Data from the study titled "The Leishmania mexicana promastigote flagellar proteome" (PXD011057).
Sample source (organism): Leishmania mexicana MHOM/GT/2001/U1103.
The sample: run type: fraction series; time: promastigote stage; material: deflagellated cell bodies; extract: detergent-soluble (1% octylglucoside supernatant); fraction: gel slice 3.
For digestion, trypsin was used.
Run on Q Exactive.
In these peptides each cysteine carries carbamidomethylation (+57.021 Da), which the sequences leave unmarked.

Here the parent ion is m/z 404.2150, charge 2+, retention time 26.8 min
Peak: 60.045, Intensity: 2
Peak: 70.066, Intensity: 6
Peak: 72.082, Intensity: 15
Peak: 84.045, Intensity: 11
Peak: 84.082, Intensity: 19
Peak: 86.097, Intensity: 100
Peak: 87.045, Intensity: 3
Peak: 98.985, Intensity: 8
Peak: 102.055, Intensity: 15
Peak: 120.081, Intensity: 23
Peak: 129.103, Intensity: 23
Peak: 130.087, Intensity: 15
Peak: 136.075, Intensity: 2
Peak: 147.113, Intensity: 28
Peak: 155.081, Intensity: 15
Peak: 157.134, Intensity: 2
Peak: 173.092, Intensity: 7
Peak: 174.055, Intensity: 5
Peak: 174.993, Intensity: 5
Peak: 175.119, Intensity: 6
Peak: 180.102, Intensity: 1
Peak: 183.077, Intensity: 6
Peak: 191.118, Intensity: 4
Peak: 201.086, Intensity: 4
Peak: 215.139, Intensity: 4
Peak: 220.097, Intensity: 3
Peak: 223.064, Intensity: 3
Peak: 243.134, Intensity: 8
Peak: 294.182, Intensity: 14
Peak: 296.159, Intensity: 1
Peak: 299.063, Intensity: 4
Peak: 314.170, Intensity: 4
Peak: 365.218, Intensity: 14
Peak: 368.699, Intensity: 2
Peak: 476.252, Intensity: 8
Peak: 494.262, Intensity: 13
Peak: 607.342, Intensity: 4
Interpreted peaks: 147.113 -> y1 +K; 294.182 -> y2 +F; 365.218 -> y3 +A; 494.262 -> y4 +E; 607.342 -> y5 +L; 201.086 -> b2 +EA; 314.170 -> b3 +L; 129.103 -> y1-H2O; 130.087 -> y1-NH3; 476.252 -> y4-H2O; 183.077 -> b2-H2O; 296.159 -> b3-H2O; 102.055 -> a1; 173.092 -> a2; 215.139 -> int. LE-CO; 243.134 -> int. LE; 84.045 -> imm E-H2O; 84.082 -> imm K-NH3; 86.097 -> imm L/I; 120.081 -> imm F
Possible sequences:
1. EALEAFK	very strong
Molecular formula: C37H58N8O12 | Precursor error: -2.4 ppm | Explained intensity: 79% | Backbone bonds with an ion: 5 of 6 | Order not fixed by the main ion series: E1-A2